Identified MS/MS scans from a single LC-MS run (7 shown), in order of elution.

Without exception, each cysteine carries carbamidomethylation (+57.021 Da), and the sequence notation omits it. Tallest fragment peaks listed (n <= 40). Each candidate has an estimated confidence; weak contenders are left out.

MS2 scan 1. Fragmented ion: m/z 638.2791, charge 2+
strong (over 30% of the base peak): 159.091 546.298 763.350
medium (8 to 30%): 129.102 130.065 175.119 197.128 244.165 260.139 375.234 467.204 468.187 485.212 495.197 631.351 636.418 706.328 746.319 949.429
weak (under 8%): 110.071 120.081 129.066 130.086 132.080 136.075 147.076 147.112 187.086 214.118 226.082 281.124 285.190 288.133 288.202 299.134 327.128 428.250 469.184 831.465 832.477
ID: (pyro)-QNTWGCGNSLR
Probability: 0.99
Theoretical neutral mass: 1274.5462 Da
Fragment assignments: 763.350 = y7 | 159.091 = Imm-W | 546.298 = y5 | 706.328 = y6 | 175.119 = y1 | 746.319 = y7-NH3 | 949.429 = y8 | 495.197 = b4-H2O | 375.234 = y3 | 260.139 = internal TW-CO | 327.128 = b3 | 226.082 = b2 | 288.202 = y2 | 288.133 = internal TW | 299.134 = a3

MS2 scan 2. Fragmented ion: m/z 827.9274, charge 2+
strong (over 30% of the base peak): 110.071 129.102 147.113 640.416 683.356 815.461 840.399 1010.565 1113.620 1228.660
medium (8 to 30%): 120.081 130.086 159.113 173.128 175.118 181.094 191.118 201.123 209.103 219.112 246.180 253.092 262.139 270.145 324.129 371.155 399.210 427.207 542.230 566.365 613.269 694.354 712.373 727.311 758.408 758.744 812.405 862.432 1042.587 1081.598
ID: AFAHDAGGLPSGTGGLVK
Probability: 0.99
Theoretical neutral mass: 1653.8475 Da
Fragment assignments: 110.071 = Imm-H | 815.461 = y9 | 683.356 = y15(2+) | 840.399 = b9 | 147.113 = y1 | 129.102 = y1-H2O | 1113.620 = y13 | 1228.660 = y14 | 542.230 = b5 | 253.092 = internal HD | 1042.587 = y12 | 613.269 = b6 | 219.112 = b2 | 399.210 = a4 | 120.081 = Imm-F | 130.086 = y1-NH3 | 324.129 = internal AHD | 427.207 = b4 | 191.118 = a2 | 209.103 = internal AH | 727.311 = b8 | 812.405 = a9 | 246.180 = y2

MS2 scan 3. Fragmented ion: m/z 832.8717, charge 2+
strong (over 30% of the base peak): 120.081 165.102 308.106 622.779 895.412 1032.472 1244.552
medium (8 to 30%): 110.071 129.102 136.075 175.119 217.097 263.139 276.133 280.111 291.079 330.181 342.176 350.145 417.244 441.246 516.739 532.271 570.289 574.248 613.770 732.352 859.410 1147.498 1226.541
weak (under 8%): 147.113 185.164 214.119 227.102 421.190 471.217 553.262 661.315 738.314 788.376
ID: FCIPN(deam)HYAEDLER
Probability: 0.99
Theoretical neutral mass: 1663.7301 Da
Fragment assignments: 308.106 = b2 | 1244.552 = y10 | 622.779 = y10(2+) | 120.081 = Imm-F | 1032.472 = y8 | 895.412 = y7 | 417.244 = y3 | 613.770 = y10-H2O(2+) | 732.352 = y6 | 1147.498 = y9 | 516.739 = y8(2+) | 136.075 = Imm-Y | 574.248 = y9(2+) | 1226.541 = y10-H2O | 175.119 = y1 | 280.111 = a2 | 110.071 = Imm-H | 350.145 = internal PN(deam)H | 532.271 = y4 | 421.190 = b3 | 661.315 = y5

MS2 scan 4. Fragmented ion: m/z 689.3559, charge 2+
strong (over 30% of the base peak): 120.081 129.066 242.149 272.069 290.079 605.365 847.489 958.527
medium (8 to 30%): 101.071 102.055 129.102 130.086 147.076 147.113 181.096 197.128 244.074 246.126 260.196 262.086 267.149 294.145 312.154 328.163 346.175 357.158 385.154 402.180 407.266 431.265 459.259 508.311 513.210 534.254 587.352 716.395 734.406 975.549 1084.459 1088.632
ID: ECIQLEPTFIK
Probability: 0.99
Theoretical neutral mass: 1376.7010 Da
Fragment assignments: 605.365 = y5 | 272.069 = b2-H2O | 290.079 = b2 | 120.081 = Imm-F | 847.489 = y7 | 242.149 = internal IQ | 958.527 = y8-NH3 | 385.154 = b3-H2O | 734.406 = y6 | 975.549 = y8 | 716.395 = y6-H2O | 147.113 = y1 | 129.102 = y1-H2O | 1088.632 = y9 | 346.175 = internal PTF | 262.086 = a2 | 407.266 = y3 | 402.180 = internal CIQ | 328.163 = internal PTF-H2O | 102.055 = a1 | 459.259 = internal PTFI | 260.196 = y2 | 513.210 = b4-H2O | 101.071 = Imm-Q | 130.086 = y1-NH3 | 508.311 = y4 | 587.352 = y5-H2O

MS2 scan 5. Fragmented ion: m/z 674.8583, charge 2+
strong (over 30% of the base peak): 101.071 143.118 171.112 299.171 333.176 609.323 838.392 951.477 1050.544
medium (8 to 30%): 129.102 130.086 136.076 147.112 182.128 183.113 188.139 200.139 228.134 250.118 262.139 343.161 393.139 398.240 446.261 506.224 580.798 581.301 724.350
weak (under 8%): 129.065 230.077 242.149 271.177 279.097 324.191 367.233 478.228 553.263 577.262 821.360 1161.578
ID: GLQVLNDYLADK
Probability: 0.99
Theoretical neutral mass: 1347.7034 Da
Fragment assignments: 101.071 = Imm-Q | 143.118 = a2 | 299.171 = b3 | 951.477 = y8 | 171.112 = b2 | 838.392 = y7 | 333.176 = y3 | 1050.544 = y9 | 609.323 = y5 | 446.261 = y4 | 262.139 = y2 | 136.076 = Imm-Y | 147.112 = y1 | 200.139 = internal QV-CO | 393.139 = internal NDY | 724.350 = y6 | 506.224 = internal LNDY | 581.301 = y10-H2O(2+) 13C | 580.798 = y10-H2O(2+) | 228.134 = internal QV | 129.102 = y1-H2O | 398.240 = b4 | 343.161 = internal LND | 130.086 = y1-NH3 | 230.077 = internal ND | 821.360 = y7-NH3 | 1161.578 = y10-NH3 | 242.149 = internal LQ | 279.097 = internal DY | 271.177 = a3

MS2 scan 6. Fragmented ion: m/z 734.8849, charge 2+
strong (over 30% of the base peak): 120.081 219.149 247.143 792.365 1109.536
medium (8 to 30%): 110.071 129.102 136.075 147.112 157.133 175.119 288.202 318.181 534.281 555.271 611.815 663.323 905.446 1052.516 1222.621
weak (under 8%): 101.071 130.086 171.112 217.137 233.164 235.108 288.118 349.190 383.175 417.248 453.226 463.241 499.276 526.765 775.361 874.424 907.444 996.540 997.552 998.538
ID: FVIGFIEEACKR
Probability: 0.99
Theoretical neutral mass: 1467.7544 Da
Fragment assignments: 120.081 = Imm-F | 219.149 = a2 | 247.143 = b2 | 1109.536 = y9 | 792.365 = y6 | 905.446 = y7 | 175.119 = y1 | 1222.621 = y10 | 663.323 = y5 | 611.815 = y10(2+) | 318.181 = internal IGF | 1052.516 = y8 | 534.281 = y4 | 555.271 = y9(2+) | 526.765 = y8(2+) | 417.248 = b4 | 171.112 = internal IG | 463.241 = y3 | 453.226 = y7(2+)

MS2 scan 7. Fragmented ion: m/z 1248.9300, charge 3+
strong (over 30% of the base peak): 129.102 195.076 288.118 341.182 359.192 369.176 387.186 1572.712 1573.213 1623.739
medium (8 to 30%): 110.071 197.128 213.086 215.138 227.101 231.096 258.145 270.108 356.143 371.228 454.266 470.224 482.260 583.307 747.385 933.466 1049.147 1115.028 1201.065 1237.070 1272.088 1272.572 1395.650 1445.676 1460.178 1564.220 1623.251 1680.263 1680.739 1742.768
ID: ETGVITPEEFVAAGDHLVHHCPTWQWATGEELK
Probability: 0.90
Theoretical neutral mass: 3743.7678 Da
Fragment assignments: 1573.213 = y27(2+) 13C | 387.186 = b4 | 359.192 = a4 | 1572.712 = y27(2+) | 288.118 = b3 | 369.176 = b4-H2O | 129.102 = y1-H2O | 583.307 = b6-H2O | 215.138 = internal IT | 371.228 = y3-H2O | 1564.220 = y27-NH3(2+) | 110.071 = Imm-H | 258.145 = internal TGV | 1272.088 = y22(2+) | 1445.676 = y12 | 1115.028 = y18(2+) | 227.101 = internal PE | 270.108 = b3-H2O | 231.096 = b2 | 933.466 = y8 | 482.260 = b5-H2O | 197.128 = internal IT-H2O | 747.385 = y7 | 213.086 = b2-H2O | 1201.065 = y20(2+) | 1623.251 = y28(2+) | 1742.768 = y14 | 356.143 = internal PEE

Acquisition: Sample from Homo sapiens. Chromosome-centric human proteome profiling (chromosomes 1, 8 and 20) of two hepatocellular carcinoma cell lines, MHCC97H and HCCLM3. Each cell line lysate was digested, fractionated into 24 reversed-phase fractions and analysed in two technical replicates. Recorded for this sample: run type: fraction series; strain: HCCLM3; material: cells; health: hepatocellular carcinoma; method: Q Exactive, data-dependent LC-MS/MS. Fragmentation = HCD.